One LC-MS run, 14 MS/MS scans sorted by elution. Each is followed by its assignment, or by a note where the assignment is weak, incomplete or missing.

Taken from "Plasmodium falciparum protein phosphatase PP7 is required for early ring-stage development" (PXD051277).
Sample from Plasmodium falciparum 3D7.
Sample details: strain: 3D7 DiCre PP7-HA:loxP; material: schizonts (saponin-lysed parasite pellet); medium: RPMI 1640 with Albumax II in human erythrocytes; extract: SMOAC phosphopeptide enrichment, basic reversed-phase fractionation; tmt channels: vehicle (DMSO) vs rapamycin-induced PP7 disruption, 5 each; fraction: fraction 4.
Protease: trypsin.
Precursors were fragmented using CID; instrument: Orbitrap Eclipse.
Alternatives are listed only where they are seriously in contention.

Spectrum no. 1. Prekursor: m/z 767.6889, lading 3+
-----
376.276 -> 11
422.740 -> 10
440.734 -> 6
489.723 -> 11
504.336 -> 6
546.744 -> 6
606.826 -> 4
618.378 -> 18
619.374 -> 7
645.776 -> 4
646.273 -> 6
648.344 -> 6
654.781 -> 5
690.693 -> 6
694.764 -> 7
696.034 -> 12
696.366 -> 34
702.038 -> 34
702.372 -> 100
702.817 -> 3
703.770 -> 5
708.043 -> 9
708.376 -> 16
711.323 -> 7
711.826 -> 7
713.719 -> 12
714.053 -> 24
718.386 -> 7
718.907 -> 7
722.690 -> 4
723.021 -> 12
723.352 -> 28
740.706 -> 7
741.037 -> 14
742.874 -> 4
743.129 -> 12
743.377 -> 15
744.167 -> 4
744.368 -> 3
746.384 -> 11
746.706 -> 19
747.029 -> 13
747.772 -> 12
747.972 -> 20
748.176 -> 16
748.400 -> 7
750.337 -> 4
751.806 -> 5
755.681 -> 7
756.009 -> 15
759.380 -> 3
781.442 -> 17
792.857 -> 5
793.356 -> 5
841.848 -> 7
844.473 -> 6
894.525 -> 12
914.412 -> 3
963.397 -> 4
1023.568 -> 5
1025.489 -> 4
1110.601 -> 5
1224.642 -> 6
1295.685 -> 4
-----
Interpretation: [TMT6plex]-NNRS[Phospho]NT[Phospho]NSELYNQK[TMT6plex] via the M+1 peak, 99%
Taxon: Plasmodium falciparum
Neutral mass: 2300.045 Da (M+1 peak)
Fragment assignments: {"376.276": "y1", "489.723": "b6-H3PO4^2+", "504.336": "y2", "546.744": "b7-H3PO4^2+", "618.378": "y3", "654.781": "b9-H3PO4^2+", "694.764": "b9-H2O^2+", "703.770": "b9^2+", "711.323": "b10-H3PO4^2+", "711.826": "b10-H3PO4^2+ 13C", "781.442": "y4", "792.857": "b11-H3PO4^2+", "793.356": "b11-H3PO4^2+ 13C", "841.848": "b11^2+", "894.525": "y5", "1023.568": "y6", "1110.601": "y7", "1224.642": "y8"}

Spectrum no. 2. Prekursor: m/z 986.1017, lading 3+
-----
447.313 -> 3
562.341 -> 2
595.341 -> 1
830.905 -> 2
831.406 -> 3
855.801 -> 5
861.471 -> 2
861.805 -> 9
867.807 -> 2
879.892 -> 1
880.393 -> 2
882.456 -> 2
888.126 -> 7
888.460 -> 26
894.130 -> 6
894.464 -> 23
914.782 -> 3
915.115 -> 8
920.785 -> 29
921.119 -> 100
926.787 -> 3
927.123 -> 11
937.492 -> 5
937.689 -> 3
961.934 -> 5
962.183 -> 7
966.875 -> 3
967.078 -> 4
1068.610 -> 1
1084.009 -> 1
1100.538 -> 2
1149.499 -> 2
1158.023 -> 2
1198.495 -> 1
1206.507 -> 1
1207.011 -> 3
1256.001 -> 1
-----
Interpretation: [TMT6plex]-EHVS[Phospho]RS[Phospho]IS[Phospho]FNS[Phospho]EK[TMT6plex]DDAK[TMT6plex], 80%; alternatively anything else, 20%
Neutral mass: 2955.283 Da
Fragment assignments: {"447.313": "y2", "562.341": "y3", "595.341": "b3", "830.905": "y10-H3PO4^2+", "831.406": "y10-H3PO4^2+ 13C", "879.892": "y10^2+", "880.393": "y10^2+ 13C", "1100.538": "b7-H3PO4", "1206.507": "b15-H3PO4^2+", "1207.011": "b15-H3PO4^2+ 13C"}

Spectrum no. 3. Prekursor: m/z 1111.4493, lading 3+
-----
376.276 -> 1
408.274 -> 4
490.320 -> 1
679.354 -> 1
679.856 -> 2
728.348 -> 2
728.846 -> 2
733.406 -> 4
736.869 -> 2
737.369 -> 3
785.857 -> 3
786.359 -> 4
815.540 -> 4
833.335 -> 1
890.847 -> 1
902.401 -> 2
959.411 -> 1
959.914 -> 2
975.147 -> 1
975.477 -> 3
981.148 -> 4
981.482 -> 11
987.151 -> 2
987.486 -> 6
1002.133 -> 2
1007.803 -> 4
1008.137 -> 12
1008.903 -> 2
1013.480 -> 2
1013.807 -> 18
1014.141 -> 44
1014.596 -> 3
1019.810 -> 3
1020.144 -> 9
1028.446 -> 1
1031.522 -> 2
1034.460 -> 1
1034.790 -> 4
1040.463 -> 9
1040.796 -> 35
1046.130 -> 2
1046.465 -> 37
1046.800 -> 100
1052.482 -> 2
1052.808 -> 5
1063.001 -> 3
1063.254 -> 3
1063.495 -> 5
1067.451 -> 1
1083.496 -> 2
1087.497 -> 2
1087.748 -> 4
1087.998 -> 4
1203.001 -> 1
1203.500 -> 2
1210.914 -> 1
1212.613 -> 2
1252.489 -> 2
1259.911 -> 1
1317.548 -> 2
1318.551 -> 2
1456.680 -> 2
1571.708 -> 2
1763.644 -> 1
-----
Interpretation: [TMT6plex]-IK[TMT6plex]DS[Phospho]NDEDDS[Phospho]YDHS[Phospho]S[Phospho]INENK[TMT6plex], 75%; alternatively [TMT6plex]-IK[TMT6plex]DS[Phospho]NDEDDSY[Phospho]DHS[Phospho]S[Phospho]INENK[TMT6plex], 5%; alternatively anything else, 20%
The site of the modification is ambiguous.
Neutral mass: 3331.326 Da
Fragment assignments for the leading candidate: {"376.276": "y1", "408.274": "b3^2+", "490.320": "y2", "679.354": "b8-H3PO4^2+", "679.856": "b8-H3PO4^2+ 13C", "728.348": "b8^2+", "728.846": "b8^2+ 13C", "733.406": "y4", "736.869": "b9-H3PO4^2+", "737.369": "b9-H3PO4^2+ 13C", "785.857": "b9^2+", "786.359": "b9^2+ 13C", "815.540": "b3", "959.411": "b12-H3PO4^2+", "959.914": "b12-H3PO4^2+ 13C", "1013.480": "y6", "1317.548": "y8", "1318.551": "y8 13C"}

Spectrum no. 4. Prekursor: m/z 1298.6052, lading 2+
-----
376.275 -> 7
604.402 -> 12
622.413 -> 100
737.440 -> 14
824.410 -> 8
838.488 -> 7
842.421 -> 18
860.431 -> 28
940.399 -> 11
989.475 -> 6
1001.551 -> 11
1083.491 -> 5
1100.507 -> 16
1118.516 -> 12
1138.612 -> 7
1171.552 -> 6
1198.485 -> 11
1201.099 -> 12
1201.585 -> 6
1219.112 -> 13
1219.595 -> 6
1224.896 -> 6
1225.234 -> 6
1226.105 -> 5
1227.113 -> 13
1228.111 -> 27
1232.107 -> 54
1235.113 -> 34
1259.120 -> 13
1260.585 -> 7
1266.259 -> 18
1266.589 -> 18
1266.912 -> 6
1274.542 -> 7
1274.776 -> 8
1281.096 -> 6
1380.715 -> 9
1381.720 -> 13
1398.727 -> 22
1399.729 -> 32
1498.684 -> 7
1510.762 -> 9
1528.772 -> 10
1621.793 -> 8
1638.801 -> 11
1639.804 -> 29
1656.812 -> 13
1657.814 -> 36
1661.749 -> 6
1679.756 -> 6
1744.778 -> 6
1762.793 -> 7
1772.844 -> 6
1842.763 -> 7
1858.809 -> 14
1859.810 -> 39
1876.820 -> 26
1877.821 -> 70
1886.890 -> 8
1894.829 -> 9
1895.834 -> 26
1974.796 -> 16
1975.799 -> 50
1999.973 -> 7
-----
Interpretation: [TMT6plex]-NSSINDEEPYHYT[Phospho]N[Deamidated]FVK[TMT6plex], 50%; alternatively anything else, 50%
Neutral mass: 2595.196 Da
Fragment assignments: {"376.275": "y1", "604.402": "y3-H2O", "622.413": "y3", "737.440": "y4", "842.421": "b6-H2O", "860.431": "b6", "989.475": "b7", "1083.491": "y15^2+", "1100.507": "b8-H2O", "1118.516": "b8", "1380.715": "y9-H3PO4", "1381.720": "y9-H3PO4 13C", "1638.801": "y11-H3PO4", "1876.820": "b14-H3PO4", "1974.796": "b14"}

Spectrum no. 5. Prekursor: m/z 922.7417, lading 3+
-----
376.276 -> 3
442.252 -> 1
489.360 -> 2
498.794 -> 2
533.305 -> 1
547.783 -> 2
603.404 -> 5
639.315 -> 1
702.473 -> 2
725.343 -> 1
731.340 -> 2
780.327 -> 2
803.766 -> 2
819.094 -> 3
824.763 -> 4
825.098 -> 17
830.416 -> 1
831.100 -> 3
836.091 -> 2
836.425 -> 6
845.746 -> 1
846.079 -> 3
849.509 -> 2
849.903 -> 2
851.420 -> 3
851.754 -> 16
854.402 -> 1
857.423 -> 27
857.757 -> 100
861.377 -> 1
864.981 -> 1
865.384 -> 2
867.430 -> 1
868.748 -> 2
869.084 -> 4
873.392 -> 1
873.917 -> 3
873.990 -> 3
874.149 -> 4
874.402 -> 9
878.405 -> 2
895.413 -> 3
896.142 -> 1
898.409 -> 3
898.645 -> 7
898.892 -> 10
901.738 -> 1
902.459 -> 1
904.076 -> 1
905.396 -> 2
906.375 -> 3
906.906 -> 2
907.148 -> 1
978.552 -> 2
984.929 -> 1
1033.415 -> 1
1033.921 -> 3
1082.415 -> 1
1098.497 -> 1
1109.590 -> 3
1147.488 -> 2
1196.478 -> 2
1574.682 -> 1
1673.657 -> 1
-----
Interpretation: [TMT6plex]-S[Phospho]NISRNIS[Phospho]NS[Phospho]DMEM[Oxidation]VNLK[TMT6plex], 55%; alternatively [TMT6plex]-SNIS[Phospho]RNIS[Phospho]NS[Phospho]DMEM[Oxidation]VNLK[TMT6plex], 30%; alternatively anything else, 15%
The site of the modification is ambiguous.
Taxon: Plasmodium falciparum
Neutral mass: 2765.203 Da
Fragment assignments for the leading candidate: {"376.276": "y1", "442.252": "b6-H3PO4^2+", "489.360": "y2", "498.794": "b7-H3PO4^2+", "547.783": "b7^2+", "603.404": "y3", "639.315": "b9-H3PO4^2+", "702.473": "y4", "780.327": "b11-H3PO4^2+", "849.509": "y5", "867.430": "b5", "978.552": "y6", "1033.415": "b15-H3PO4^2+", "1033.921": "b15-H3PO4^2+ 13C", "1082.415": "b15^2+", "1109.590": "y7", "1574.682": "y11-H3PO4"}

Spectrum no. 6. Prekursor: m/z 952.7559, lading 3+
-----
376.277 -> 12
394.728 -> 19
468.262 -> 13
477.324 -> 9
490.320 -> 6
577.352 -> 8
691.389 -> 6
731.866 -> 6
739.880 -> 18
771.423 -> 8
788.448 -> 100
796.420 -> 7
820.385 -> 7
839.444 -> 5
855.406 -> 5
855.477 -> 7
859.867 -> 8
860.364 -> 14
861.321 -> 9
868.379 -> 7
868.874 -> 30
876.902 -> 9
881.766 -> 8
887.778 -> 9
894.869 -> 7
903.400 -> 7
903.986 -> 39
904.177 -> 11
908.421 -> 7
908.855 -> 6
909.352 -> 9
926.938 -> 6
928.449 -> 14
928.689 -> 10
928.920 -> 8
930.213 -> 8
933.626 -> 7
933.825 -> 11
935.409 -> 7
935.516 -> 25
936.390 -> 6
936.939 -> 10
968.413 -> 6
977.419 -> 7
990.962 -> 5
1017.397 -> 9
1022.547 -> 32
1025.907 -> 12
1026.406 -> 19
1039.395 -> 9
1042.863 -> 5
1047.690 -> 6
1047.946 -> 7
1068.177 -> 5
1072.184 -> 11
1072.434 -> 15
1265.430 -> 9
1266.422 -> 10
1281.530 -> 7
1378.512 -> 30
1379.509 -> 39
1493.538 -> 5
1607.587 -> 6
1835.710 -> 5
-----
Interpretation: [TMT6plex]-NT[Phospho]SNDS[Phospho]EQIN[Deamidated]NNLSFPNSNK[TMT6plex], 55%; alternatively [TMT6plex]-NT[Phospho]SNDS[Phospho]EQINN[Deamidated]NLSFPNSNK[TMT6plex], 20%; alternatively [TMT6plex]-NT[Phospho]SNDS[Phospho]EQINNN[Deamidated]LSFPNSNK[TMT6plex], 5%; alternatively anything else, 20%
Neutral mass: 2855.246 Da
Fragment assignments for the leading candidate: {"376.277": "y1", "394.728": "y5^2+", "468.262": "y6^2+", "490.320": "y2", "577.352": "y3", "691.389": "y4", "739.880": "y11^2+", "771.423": "y5-NH3", "788.448": "y5", "796.420": "y12^2+", "935.516": "y6", "1022.547": "y7", "1039.395": "b7-H3PO4", "1265.430": "b8", "1378.512": "b9", "1379.509": "b9 13C", "1493.538": "b10", "1607.587": "b11"}

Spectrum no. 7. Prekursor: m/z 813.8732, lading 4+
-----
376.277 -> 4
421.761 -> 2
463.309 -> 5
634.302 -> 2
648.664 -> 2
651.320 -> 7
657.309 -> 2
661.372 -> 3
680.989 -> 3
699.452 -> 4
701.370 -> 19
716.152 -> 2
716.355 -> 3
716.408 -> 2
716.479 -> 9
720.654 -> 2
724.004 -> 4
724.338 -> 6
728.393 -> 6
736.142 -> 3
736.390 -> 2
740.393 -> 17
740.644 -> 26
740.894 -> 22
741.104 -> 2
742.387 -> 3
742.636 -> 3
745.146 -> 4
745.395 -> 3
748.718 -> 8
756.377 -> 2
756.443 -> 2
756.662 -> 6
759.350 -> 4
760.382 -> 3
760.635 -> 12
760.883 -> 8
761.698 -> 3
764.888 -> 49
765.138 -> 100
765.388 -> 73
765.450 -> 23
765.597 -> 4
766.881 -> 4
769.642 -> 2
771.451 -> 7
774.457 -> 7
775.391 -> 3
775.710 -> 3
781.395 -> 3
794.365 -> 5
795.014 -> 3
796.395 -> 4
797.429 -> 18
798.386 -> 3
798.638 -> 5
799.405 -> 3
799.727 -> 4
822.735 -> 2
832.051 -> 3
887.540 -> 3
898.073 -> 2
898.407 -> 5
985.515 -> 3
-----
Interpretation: [TMT6plex]-ADK[TMT6plex]S[Phospho]FC[Carbamidomethyl]S[Phospho]EK[TMT6plex]S[Phospho]AEILS[Phospho]ESK[TMT6plex], 75%; alternatively anything else, 25%
Neutral mass: 3251.464 Da
Fragment assignments: {"376.277": "y1", "421.761": "b4-H3PO4^2+", "463.309": "y2", "634.302": "b9^3+", "661.372": "y4-H3PO4", "756.662": "b12^3+", "759.350": "y4", "774.457": "y5-H3PO4", "832.051": "b14^3+", "887.540": "y6-H3PO4", "985.515": "y6"}

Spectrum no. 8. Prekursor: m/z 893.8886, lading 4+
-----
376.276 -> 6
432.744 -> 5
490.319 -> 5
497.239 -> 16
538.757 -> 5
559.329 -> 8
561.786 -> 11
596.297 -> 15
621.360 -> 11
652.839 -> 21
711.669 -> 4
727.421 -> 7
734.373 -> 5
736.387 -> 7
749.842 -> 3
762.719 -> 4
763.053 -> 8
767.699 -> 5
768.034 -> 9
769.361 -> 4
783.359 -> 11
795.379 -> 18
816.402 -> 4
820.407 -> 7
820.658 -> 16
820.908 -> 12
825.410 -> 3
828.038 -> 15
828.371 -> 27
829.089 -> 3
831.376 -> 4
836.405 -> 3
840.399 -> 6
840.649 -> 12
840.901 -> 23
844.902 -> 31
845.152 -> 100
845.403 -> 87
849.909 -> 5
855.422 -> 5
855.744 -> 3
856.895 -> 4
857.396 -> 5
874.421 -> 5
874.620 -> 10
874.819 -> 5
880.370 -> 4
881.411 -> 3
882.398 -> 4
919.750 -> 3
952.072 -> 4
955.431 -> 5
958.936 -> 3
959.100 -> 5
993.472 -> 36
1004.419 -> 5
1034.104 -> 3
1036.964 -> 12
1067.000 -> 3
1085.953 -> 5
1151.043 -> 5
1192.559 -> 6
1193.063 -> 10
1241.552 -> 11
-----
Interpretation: [TMT6plex]-LSEPAHEES[Phospho]IYFTYRS[Phospho]VT[Phospho]PC[Carbamidomethyl]DMNK[TMT6plex], 95%
Mass error: +0.1 ppm
Taxon: Plasmodium falciparum
Neutral mass: 3571.525 Da
Fragment assignments: {"376.276": "y1", "432.744": "b6^2+", "490.319": "y2", "497.239": "y6^2+", "538.757": "y7-H3PO4^2+", "559.329": "b3", "561.786": "b8^2+", "596.297": "b9-H3PO4^2+", "621.360": "y3", "652.839": "b10-H3PO4^2+", "711.669": "b15^3+", "727.421": "b5", "734.373": "b11-H3PO4^2+", "736.387": "y4", "749.842": "y10-H3PO4^2+", "783.359": "b11^2+", "831.376": "y11-H3PO4^2+", "856.895": "b12^2+", "857.396": "b12^2+ 13C", "880.370": "y11^2+", "955.431": "y13-H3PO4^2+", "993.472": "y6", "1004.419": "y13^2+", "1036.964": "y14-H3PO4^2+", "1067.000": "b15^2+", "1085.953": "y14^2+", "1151.043": "b17-H3PO4^2+", "1241.552": "b18-H3PO4^2+"}

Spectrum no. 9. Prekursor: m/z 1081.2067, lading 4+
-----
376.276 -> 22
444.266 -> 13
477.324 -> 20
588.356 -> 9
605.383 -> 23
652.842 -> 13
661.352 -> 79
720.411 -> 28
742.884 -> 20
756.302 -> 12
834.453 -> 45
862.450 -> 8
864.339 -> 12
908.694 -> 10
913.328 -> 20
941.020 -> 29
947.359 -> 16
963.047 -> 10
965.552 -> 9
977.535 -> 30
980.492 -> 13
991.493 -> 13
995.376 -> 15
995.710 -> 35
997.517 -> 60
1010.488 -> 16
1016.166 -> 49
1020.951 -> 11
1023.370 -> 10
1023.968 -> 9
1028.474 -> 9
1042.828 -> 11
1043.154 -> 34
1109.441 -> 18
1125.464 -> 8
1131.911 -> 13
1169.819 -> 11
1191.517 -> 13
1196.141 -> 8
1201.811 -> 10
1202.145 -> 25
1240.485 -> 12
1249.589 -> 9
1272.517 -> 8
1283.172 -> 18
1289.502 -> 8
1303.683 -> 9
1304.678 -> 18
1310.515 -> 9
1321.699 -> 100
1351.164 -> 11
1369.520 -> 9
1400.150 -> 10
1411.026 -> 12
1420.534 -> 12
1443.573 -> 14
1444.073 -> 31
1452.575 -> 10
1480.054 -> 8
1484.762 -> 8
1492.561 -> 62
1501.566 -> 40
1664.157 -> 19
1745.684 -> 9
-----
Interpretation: [TMT6plex]-EFHS[Phospho]S[Phospho]HTNS[Phospho]ITNGYTDTFNNTYPNIYNDQTK[TMT6plex], 35%; alternatively [TMT6plex]-EFHS[Phospho]S[Phospho]HT[Phospho]NSITNGYTDTFNNTYPNIYNDQTK[TMT6plex], 15%; alternatively [TMT6plex]-EFHS[Phospho]SHT[Phospho]NS[Phospho]ITNGYTDTFNNTYPNIYNDQTK[TMT6plex], 15%; alternatively [TMT6plex]-EFHSS[Phospho]HT[Phospho]NS[Phospho]ITNGYTDTFNNTYPNIYNDQTK[TMT6plex], 10%; alternatively anything else, 25%
The site of the modification is ambiguous.
Neutral mass: 4320.798 Da
Fragment assignments for the leading candidate: {"376.276": "y1", "477.324": "y2", "588.356": "y3-NH3", "605.383": "y3", "652.842": "y9-NH3^2+", "661.352": "y9^2+", "720.411": "y4", "742.884": "y10^2+", "756.302": "b10-H3PO4^2+", "834.453": "y5", "980.492": "y6-NH3", "997.517": "y6", "1249.589": "y19^2+", "1303.683": "y9-H2O", "1304.678": "y9-NH3", "1321.699": "y9", "1411.026": "b21-NH3^2+", "1484.762": "y10", "1492.561": "b22-NH3^2+"}

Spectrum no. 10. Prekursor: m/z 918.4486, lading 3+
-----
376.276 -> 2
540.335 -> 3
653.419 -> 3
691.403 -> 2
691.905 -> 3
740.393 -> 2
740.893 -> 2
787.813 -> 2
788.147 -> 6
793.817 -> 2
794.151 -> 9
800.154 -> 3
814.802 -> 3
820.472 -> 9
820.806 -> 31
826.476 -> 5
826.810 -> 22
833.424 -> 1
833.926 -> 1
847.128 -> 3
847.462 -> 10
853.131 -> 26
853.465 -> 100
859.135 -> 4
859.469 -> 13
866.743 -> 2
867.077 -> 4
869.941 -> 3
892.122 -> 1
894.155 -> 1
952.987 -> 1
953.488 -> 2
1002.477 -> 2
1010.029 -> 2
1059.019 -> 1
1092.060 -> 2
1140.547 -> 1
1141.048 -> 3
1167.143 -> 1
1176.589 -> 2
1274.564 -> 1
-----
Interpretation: [TMT6plex]-NIT[Phospho]IGS[Phospho]LADT[Phospho]EK[TMT6plex]RS[Phospho]IK[TMT6plex], 85%; alternatively anything else, 15%
Mass error: +0.6 ppm
Taxon: Plasmodium falciparum
Neutral mass: 2752.324 Da
Fragment assignments: {"376.276": "y1", "540.335": "b3-H3PO4", "653.419": "b4-H3PO4", "691.403": "y7-H3PO4^2+", "691.905": "y7-H3PO4^2+ 13C", "740.393": "y7^2+", "740.893": "y7^2+ 13C", "833.424": "y9^2+", "833.926": "y9^2+ 13C", "952.987": "y12-H3PO4^2+", "953.488": "y12-H3PO4^2+ 13C", "1140.547": "b15-H3PO4^2+", "1141.048": "b15-H3PO4^2+ 13C", "1176.589": "b9-H3PO4", "1274.564": "b9"}

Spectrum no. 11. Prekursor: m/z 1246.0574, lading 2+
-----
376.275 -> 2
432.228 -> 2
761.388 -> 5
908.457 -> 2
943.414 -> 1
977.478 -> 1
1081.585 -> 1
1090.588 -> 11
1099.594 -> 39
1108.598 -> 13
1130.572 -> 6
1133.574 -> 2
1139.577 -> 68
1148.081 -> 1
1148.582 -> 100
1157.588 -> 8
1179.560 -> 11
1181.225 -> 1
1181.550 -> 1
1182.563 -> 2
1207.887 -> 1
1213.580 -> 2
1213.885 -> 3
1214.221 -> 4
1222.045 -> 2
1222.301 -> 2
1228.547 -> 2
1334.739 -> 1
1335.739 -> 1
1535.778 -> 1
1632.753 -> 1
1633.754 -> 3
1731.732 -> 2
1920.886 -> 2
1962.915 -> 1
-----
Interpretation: [TMT6plex]-SDLTDFS[Phospho]K[TMT6plex]SS[Phospho]S[Phospho]FDK[TMT6plex], 25%; alternatively [TMT6plex]-SDLTDFS[Phospho]K[TMT6plex]S[Phospho]S[Phospho]SFDK[TMT6plex], 25%; alternatively [TMT6plex]-SDLTDFS[Phospho]K[TMT6plex]S[Phospho]SS[Phospho]FDK[TMT6plex], 25%; alternatively [TMT6plex]-SDLTDFSK[TMT6plex]S[Phospho]S[Phospho]S[Phospho]FDK[TMT6plex], 10%
The site of the modification is ambiguous.
Neutral mass: 2490.100 Da
Fragment assignments for the leading candidate: {"376.275": "y1", "432.228": "b2", "761.388": "b5", "908.457": "b6", "977.478": "b7-H3PO4", "1334.739": "b8-H3PO4", "1335.739": "b8-H3PO4 13C", "1632.753": "y9-H3PO4"}

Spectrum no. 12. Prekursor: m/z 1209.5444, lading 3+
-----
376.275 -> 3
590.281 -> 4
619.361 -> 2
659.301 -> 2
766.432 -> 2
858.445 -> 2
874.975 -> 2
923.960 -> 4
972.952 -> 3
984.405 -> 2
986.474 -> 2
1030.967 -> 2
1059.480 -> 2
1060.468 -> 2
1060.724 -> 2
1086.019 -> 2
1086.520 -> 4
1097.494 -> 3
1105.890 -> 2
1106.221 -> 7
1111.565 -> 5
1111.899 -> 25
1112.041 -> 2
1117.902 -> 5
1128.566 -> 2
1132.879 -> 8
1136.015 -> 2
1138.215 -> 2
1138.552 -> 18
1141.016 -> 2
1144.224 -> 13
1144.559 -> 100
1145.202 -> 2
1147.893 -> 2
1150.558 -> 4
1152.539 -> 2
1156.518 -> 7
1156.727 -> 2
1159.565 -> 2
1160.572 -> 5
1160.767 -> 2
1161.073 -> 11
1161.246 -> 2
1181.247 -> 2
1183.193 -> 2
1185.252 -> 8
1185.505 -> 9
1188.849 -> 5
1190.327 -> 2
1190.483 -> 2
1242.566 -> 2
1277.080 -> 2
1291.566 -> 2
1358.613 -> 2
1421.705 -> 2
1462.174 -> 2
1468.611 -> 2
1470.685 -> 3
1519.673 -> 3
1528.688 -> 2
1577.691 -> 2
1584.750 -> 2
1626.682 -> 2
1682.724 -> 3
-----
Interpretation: [TMT6plex]-NMDS[Phospho]NLLQNEVDMK[TMT6plex]S[Phospho]NES[Phospho]LFNEK[TMT6plex], 85%; alternatively anything else, 15%
Mass error: +0.6 ppm
Taxon: Plasmodium falciparum
Neutral mass: 3625.611 Da
Fragment assignments: {"376.275": "y1", "590.281": "b3", "619.361": "y3", "659.301": "b4-H3PO4", "766.432": "y4", "858.445": "y10-H3PO4^2+", "923.960": "y11-H3PO4^2+", "972.952": "y11^2+", "984.405": "b6", "1086.019": "b14^2+", "1086.520": "b14^2+ 13C", "1097.494": "b7", "1136.015": "y14-NH3^2+", "1358.613": "y9-H3PO4", "1584.750": "b12-H3PO4", "1682.724": "b12"}

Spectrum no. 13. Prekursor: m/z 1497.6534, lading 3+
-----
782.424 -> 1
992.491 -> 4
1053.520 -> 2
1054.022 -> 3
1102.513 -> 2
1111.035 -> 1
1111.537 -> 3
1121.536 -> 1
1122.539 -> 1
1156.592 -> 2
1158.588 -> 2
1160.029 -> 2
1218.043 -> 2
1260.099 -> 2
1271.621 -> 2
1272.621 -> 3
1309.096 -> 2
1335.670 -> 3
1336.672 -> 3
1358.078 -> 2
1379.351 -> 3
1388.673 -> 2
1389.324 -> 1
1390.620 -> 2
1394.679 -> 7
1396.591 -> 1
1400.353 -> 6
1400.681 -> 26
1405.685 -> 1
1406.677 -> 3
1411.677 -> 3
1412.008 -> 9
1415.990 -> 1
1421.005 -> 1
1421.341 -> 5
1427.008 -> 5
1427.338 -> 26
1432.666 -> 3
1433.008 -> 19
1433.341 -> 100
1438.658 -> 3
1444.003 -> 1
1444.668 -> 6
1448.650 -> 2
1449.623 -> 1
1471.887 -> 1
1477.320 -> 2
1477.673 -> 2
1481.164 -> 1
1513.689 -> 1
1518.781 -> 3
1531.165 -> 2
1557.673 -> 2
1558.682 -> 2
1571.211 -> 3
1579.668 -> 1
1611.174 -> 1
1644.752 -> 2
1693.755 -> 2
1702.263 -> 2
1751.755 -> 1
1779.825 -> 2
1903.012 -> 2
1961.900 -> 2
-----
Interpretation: [TMT6plex]-IQNEYDETLS[Phospho]IYS[Phospho]IDDK[TMT6plex]YS[Phospho]EDDM[Oxidation]LNNYEK[TMT6plex], 30%; alternatively [TMT6plex]-IQNEYDETLSIY[Phospho]S[Phospho]IDDK[TMT6plex]YS[Phospho]EDDM[Oxidation]LNNYEK[TMT6plex], 5%; alternatively anything else, 65%
The site of the modification is ambiguous.
Neutral mass: 4489.938 Da
Fragment assignments for the leading candidate: {"782.424": "y4", "992.491": "b6", "1121.536": "b7", "1122.539": "b7 13C", "1156.592": "y7", "1271.621": "y8", "1272.621": "y8 13C", "1335.670": "b9", "1336.672": "b9 13C"}

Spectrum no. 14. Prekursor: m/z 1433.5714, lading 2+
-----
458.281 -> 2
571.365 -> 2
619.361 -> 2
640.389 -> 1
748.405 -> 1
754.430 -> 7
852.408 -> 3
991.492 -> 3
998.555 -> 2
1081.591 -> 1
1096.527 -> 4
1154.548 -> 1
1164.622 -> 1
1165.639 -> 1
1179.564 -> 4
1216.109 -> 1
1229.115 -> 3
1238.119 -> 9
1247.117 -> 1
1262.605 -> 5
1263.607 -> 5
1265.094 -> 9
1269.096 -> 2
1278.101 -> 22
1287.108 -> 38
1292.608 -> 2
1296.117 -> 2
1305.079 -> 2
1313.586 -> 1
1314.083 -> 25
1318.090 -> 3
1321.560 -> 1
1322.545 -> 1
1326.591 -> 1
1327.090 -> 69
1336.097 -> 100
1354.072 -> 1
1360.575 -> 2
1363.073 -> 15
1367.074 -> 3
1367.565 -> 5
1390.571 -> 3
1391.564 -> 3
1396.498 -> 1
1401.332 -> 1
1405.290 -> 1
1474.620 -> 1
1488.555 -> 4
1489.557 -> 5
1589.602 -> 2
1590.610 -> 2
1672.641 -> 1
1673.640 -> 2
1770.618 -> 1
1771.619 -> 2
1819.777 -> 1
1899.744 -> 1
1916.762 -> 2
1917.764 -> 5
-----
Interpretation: [TMT6plex]-DILS[Phospho]NPFT[Phospho]TS[Phospho]S[Phospho]YNEENEK[TMT6plex], 75%; alternatively [TMT6plex]-DILS[Phospho]NPFT[Phospho]T[Phospho]SS[Phospho]YNEENEK[TMT6plex], 5%; alternatively anything else, 20%
The site of the modification is ambiguous.
Neutral mass: 2865.128 Da
Fragment assignments for the leading candidate: {"458.281": "b2", "571.365": "b3", "619.361": "y3", "640.389": "b4-H3PO4", "748.405": "y4", "754.430": "b5-H3PO4", "852.408": "b5", "991.492": "y6", "998.555": "b7-H3PO4", "1096.527": "b7", "1154.548": "y7", "1179.564": "b8-H3PO4", "1321.560": "y8", "1360.575": "b9-H2O", "1390.571": "y9-H3PO4", "1391.564": "y9-H3PO4 13C", "1488.555": "y9", "1489.557": "y9 13C", "1589.602": "y10", "1590.610": "y10 13C", "1672.641": "y11-H3PO4", "1673.640": "y11-H3PO4 13C", "1770.618": "y11", "1771.619": "y11 13C", "1916.762": "y13-H3PO4"}